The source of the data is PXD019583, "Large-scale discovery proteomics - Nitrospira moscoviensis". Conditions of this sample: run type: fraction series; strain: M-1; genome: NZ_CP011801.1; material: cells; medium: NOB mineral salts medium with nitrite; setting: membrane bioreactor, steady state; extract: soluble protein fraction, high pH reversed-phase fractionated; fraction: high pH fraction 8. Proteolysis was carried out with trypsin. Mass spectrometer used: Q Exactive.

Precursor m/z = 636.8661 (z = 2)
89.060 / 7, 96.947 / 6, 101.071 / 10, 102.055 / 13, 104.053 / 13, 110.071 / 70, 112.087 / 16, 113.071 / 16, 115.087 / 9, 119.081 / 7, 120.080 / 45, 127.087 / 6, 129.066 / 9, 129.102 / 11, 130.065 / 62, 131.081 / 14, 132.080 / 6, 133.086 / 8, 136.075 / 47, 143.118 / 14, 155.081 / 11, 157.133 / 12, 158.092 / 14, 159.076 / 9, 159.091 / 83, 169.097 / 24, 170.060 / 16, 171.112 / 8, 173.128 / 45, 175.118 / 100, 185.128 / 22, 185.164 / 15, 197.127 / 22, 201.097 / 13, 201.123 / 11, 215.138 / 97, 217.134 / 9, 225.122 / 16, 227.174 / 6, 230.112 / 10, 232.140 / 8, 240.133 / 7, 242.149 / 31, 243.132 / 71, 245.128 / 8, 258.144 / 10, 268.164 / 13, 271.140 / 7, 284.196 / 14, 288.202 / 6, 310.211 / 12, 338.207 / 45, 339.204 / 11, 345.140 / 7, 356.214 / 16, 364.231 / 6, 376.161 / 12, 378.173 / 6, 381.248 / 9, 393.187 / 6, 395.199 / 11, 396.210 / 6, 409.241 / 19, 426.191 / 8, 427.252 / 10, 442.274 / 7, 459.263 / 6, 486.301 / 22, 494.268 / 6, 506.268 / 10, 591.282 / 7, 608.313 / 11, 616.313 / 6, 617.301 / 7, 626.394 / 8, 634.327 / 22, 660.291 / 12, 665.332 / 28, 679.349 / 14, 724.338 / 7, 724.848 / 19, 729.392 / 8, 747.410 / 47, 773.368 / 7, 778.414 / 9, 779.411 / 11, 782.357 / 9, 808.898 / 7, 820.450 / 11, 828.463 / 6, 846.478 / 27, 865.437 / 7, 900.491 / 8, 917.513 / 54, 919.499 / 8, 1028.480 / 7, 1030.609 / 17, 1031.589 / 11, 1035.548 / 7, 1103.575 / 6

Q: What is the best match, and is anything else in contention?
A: {"ELLAVLQLW[+31.9898]R": "90%"}

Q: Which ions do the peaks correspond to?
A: immonium Q 101.071, a1 102.055, immonium R-NH3 112.087, y1-NH3 158.092, immonium W 159.091, y1 175.118, a2 215.138, b2-H2O 225.122, b2 243.132, internal-LAV 284.196, b3-H2O 338.207, b3 356.214, y2-NH3 376.161, y2 393.187, b4-H2O 409.241, b4 427.252, y7++ 459.263, y3 506.268, y4-H2O 616.313, y4-NH3 617.301, y4 634.327, y5 747.410, y6 846.478, y7-NH3 900.491, y7 917.513, y8 1030.609

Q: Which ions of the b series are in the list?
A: b2, b3 and b4.

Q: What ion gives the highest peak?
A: The signal at m/z 175.118 corresponds to y1, namely the last residue (R), charge 1+.

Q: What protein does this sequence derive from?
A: Putative Nitrite oxidoreductase, beta subunit (NITMOv2_4027, A0A0K2GHK9), residues 356 to 365; number of other genes with the same peptide: 4.